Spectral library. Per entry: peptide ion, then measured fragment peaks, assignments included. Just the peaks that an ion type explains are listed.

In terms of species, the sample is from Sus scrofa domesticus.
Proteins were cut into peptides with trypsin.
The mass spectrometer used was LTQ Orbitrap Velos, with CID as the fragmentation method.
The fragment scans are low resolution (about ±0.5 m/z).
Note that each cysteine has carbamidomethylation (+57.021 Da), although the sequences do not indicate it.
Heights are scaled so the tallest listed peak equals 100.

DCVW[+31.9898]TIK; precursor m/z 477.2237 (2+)
* 147.12 -> 14 "y1"
* 242.17 -> 11 "y2-H2O"
* 260.30 -> 9 "y2"
* 276.15 -> 100 "b2"
* 361.42 -> 30 "y3"
* 375.22 -> 33 "b3"
* 410.78 -> 23 "y6-H2O++"
* 419.93 -> 10 "y6++"
* 575.24 -> 4 "b4-H2O"
* 579.42 -> 45 "y4"
* 580.52 -> 9 "y4 iso1"
* 593.34 -> 6 "b4"
* 678.39 -> 77 "y5"
* 679.37 -> 25 "y5 iso1"
Certainty: strong, 90%